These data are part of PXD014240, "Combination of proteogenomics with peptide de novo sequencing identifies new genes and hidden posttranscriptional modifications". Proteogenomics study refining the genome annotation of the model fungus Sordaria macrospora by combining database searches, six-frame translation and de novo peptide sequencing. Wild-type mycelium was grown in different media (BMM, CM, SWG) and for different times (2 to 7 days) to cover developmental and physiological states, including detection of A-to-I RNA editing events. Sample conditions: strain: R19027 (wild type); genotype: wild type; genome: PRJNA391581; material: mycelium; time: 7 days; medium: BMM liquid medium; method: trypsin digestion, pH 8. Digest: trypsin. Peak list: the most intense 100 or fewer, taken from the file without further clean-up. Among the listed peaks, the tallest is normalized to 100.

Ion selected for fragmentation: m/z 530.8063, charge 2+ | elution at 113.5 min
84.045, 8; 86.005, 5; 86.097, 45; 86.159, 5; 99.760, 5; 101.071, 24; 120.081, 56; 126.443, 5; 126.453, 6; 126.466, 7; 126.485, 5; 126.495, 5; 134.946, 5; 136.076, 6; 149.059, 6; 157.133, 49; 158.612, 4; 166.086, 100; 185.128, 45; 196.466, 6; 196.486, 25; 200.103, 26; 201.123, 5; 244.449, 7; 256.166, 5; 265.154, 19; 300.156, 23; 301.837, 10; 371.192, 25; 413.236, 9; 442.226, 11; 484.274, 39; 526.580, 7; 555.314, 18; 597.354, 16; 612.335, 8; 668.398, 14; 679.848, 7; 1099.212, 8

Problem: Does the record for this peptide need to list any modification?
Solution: Modifications to report: none.

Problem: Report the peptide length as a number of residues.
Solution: It contains 10 residues.

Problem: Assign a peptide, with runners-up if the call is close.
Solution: ALLDALAQVF
Assignment confidence: almost certain, 99%

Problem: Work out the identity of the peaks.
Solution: 166.086 y1, 265.154 y2, 185.128 b2, 413.236 b4, 484.274 b5, 597.354 b6, 668.398 b7, 157.133 a2, 200.103 internal AQ, 256.166 internal ALA, 300.156 internal LDA, 371.192 internal DALA, 84.045 immonium Q-NH3, 86.097 immonium L/I, 101.071 immonium Q, 120.081 immonium F